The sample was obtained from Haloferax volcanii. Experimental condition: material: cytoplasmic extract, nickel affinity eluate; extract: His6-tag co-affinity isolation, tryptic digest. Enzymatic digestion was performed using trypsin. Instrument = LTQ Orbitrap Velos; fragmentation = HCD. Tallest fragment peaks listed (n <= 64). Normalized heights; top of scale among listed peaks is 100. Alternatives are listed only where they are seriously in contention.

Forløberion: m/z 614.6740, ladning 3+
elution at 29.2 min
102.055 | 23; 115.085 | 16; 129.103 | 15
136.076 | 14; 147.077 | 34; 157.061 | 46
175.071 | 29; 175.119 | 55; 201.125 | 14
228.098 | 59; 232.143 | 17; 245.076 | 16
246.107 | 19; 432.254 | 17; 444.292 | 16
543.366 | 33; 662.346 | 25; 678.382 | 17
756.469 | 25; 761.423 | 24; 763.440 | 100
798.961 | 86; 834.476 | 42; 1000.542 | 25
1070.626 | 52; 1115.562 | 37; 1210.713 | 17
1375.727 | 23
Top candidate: SSAAGIERPLVVTESVAR
ID confidence: almost certain, 99%
Not ruled out: none found
PTMs: none | Chemical formula: C78H136N24O27 | Calculated monoisotopic mass: 1841.0007 Da | Bonds covered: 9 of 17 | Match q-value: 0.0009 | Species: Haloferax volcanii | Peptide ends: one end was not made by the enzyme
Marked peaks:
- 102.055: immonium E
- 147.077: a2
- 157.061: b2-H2O
- 175.071: b2
- 175.119: y1
- 201.125: VT internal
- 228.098: b3-H2O
- 246.107: b3
- 432.254: y4
- 662.346: y6
- 678.382: y12(2+)
- 761.423: y7
- 763.440: y14(2+)
- 798.961: y15(2+)
- 834.476: y16(2+)
- 1070.626: y10